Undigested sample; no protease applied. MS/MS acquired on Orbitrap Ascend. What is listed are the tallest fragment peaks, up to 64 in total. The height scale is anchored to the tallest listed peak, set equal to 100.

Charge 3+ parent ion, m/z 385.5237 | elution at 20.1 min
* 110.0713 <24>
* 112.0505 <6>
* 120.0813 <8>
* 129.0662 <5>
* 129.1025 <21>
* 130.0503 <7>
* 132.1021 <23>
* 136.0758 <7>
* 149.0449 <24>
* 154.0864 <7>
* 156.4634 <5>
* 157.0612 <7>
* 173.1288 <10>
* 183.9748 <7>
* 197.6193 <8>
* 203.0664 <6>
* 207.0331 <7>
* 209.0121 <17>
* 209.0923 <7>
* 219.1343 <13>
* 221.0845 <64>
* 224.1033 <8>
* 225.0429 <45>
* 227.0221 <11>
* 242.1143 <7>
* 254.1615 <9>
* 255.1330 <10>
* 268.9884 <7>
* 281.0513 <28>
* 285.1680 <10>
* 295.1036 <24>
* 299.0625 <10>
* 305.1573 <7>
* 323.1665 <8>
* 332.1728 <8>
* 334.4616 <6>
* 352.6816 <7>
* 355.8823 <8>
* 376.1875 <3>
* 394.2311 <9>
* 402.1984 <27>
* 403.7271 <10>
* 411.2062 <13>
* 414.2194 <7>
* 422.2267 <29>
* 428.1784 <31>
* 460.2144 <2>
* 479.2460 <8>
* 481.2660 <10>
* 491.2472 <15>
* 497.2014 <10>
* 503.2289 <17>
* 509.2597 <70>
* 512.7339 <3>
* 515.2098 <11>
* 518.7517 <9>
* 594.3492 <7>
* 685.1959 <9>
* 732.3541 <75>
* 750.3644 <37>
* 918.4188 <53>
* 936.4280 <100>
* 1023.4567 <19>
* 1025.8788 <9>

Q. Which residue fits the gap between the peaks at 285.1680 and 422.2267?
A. Taking the difference yields 137.0587, in agreement with histidine (H), residue mass 137.0589.

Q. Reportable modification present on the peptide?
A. No.

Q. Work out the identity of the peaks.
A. imm. H 110.0713 | y1 132.1021 | int(DS) 203.0664 | y2 219.1343 | int(SPG-H2O) 224.1033 | int(SPG) 242.1143 | b4 2+ 255.1330 | b2 285.1680 | b6-H2O 2+ 323.1665 | b6 2+ 332.1728 | a3 394.2311 | b8-H2O 2+ 402.1984 | b8 2+ 411.2062 | b3 422.2267 | int(PGSAD) 428.1784 | a4 481.2660 | b4-H2O 491.2472 | b10-H2O 2+ 503.2289 | b4 509.2597 | int(PGSADS) 515.2098 | b7-H2O 732.3541 | b7 750.3644 | b9-H2O 918.4188 | b9 936.4280 | b10 1023.4567

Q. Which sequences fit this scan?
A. RQHSPGSADSL, secure, 99%

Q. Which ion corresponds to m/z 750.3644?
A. The peak at m/z 750.3644 is the ion b7, which here means the first 7 residues (RQHSPGS), charge 1+.

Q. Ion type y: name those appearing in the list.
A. y1 and y2.

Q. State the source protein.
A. Protein CBFA2T2 (CBFA2T2, O43439), residues 406 to 416.